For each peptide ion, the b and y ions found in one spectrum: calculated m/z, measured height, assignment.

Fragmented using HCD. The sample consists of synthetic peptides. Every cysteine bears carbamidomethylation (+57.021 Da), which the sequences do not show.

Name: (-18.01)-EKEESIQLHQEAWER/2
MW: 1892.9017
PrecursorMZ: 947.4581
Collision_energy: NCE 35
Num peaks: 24
175.119 33 y1
240.134 28 b2
304.162 13 y2
369.177 28 b3
478.223 7 y7^2+
490.241 19 y3
498.219 22 b4
561.278 35 y4
585.251 15 b5
655.336 3 y10^2+
690.321 34 y5
698.336 8 b6
698.852 5 y11^2+
763.373 3 y12^2+
818.379 59 y6
826.394 8 b7
955.438 100 y7
1068.522 66 y8
1076.537 9 b9
1196.581 66 y9
1204.596 6 b10
1309.665 21 y10
1396.697 18 y11
1525.739 5 y12

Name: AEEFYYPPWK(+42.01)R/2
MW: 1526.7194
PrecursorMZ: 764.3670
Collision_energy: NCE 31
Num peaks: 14
175.119 3 y1
201.087 18 b2
330.130 15 b3
345.224 2 y2
363.208 6 y5^2+
477.198 5 b4
531.304 1 y3
628.357 9 y4
640.261 3 b5
725.409 100 y5
888.473 37 y6
1051.536 23 y7
1198.604 9 y8
1327.647 3 y9

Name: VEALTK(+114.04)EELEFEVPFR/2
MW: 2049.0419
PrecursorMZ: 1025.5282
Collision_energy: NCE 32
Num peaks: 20
175.119 13 y1
229.118 40 b2
300.155 61 b3
413.239 6 b4
419.240 100 y3
514.287 5 b5
518.309 36 y4
647.351 17 y5
756.425 6 b6
768.888 8 y11^2+
794.420 39 y6
819.412 4 y12^2+
885.468 3 b7
923.462 47 y7
1036.546 48 y8
1127.594 3 b9
1165.589 66 y9
1294.631 89 y10
1536.769 37 y11
1637.817 38 y12

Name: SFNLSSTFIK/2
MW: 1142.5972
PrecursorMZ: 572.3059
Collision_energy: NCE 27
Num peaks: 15
147.113 14 y1
235.108 66 b2
260.197 7 y2
349.151 50 b3
398.234 1 y7^2+
407.265 6 y3
455.256 6 y8^2+
462.235 11 b4
508.313 5 y4
528.790 5 y9^2+
549.267 2 b5
595.345 25 y5
682.377 99 y6
795.461 42 y7
909.504 100 y8

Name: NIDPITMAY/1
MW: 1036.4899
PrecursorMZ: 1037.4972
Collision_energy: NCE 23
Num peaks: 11
228.134 5 b2
253.118 2 y2
343.161 13 b3
440.214 16 b4
485.206 7 y4
553.298 27 b5
654.346 34 b6
695.343 78 y6
785.386 88 b7
810.370 20 y7
856.423 100 b8

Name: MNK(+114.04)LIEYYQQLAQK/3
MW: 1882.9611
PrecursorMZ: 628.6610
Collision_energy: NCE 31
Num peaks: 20
147.113 29 y1
246.091 11 b2
275.171 18 y2
346.208 51 y3
439.740 12 y7^2+
459.293 39 y4
488.229 17 b3
585.287 6 b8^2+
587.351 54 y5
601.313 36 b4
713.345 7 b10^2+
714.397 26 b5
715.410 100 y6
819.946 7 y12^2+
843.439 44 b6
878.473 72 y7
1006.503 36 b7
1041.536 36 y8
1170.579 20 y9
1283.663 4 y10

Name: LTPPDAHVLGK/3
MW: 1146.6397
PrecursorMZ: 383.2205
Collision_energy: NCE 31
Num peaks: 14
147.113 18 y1
204.134 60 y2
215.139 42 b2
277.176 5 y5^2+
312.695 7 y6^2+
317.218 34 y3
370.208 3 y7^2+
416.287 18 y4
418.735 100 y8^2+
467.261 73 y9^2+
553.346 10 y5
624.383 22 y6
739.410 27 y7
836.462 70 y8

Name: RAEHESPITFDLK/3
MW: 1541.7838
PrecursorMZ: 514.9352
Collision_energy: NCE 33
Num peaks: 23
147.113 39 y1
228.146 2 b2
247.627 69 b4^2+
260.197 86 y2
312.148 94 b5^2+
355.664 95 b6^2+
357.188 49 b3
375.224 13 y3
404.191 43 b7^2+
417.242 23 y7^2+
460.733 16 b8^2+
494.247 100 b4
511.257 13 b9^2+
522.292 17 y4
623.340 57 y5
642.304 21 b11^2+
710.322 61 b6
736.424 26 y6
833.477 68 y7
920.509 29 y8
1021.506 2 b9
1049.551 4 y9
1283.601 5 b11

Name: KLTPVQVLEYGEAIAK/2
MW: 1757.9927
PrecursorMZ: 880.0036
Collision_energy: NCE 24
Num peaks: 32
147.113 29 y1
218.150 47 y2
242.186 24 b2
331.234 16 y3
343.234 90 b3
402.271 18 y4
531.314 5 y5
539.355 14 b5
588.335 14 y6
667.414 13 b6
679.372 17 b12^2+
708.890 36 y13^2+
714.890 25 b13^2+
751.398 29 y7
759.414 67 y14^2+
766.482 18 b7
771.432 16 b14^2+
806.951 7 b15^2+
815.956 9 y15^2+
879.566 15 b8
993.525 33 y9
1008.609 18 b9
1092.594 24 y10
1171.672 6 b10
1220.652 18 y11
1357.736 8 b12
1416.773 100 y13
1428.773 26 b13
1517.821 32 y14
1541.857 24 b14
1612.895 14 b15
1630.905 10 y15